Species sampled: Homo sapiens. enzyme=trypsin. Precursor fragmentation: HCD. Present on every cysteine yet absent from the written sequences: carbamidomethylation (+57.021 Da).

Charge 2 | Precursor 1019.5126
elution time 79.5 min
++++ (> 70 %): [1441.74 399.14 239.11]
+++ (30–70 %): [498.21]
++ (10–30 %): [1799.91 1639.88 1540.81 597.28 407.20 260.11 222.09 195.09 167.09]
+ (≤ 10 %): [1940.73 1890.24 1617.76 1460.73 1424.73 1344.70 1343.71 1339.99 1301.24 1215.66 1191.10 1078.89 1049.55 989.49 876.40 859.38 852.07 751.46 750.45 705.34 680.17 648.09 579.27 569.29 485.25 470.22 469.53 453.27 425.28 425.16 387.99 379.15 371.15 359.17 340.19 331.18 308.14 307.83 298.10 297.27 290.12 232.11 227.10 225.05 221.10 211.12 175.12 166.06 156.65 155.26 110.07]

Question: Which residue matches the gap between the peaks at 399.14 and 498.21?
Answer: Peak-to-peak difference 99.07; matches valine (V), residue mass 99.07.

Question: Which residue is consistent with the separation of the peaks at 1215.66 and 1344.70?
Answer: Observed 129.04, residue mass 129.04, matched to glutamate (E).

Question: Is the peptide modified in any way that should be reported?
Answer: None.

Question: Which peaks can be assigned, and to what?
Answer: 110.07 -> H immonium, 175.12 -> y1, 211.12 -> a2, 221.10 -> b2-H2O, 227.10 -> internal PE, 232.11 -> internal CV-CO, 239.11 -> b2, 260.11 -> internal CV, 298.10 -> internal HC, 340.19 -> internal PEL, 359.17 -> internal CVV, 371.15 -> a3, 399.14 -> b3, 453.27 -> internal PELI, 470.22 -> a4, 485.25 -> y3, 498.21 -> b4, 569.29 -> a5, 579.27 -> b5-H2O, 597.28 -> b5, 705.34 -> y5, 859.38 -> y7-NH3, 876.40 -> y7, 989.49 -> y8, 1049.55 -> b9, 1215.66 -> y10, 1344.70 -> y11, 1424.73 -> y12-NH3, 1441.74 -> y12, 1540.81 -> y13, 1639.88 -> y14, 1799.91 -> y15

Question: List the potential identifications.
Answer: THCVVPELIIGNGYYFR
Match confidence: very strong

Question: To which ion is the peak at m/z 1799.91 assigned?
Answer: For m/z 1799.91, the assignment is y15: the last 15 residues (CVVPELIIGNGYYFR), charge 1+.

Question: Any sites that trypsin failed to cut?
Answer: No missed cleavages.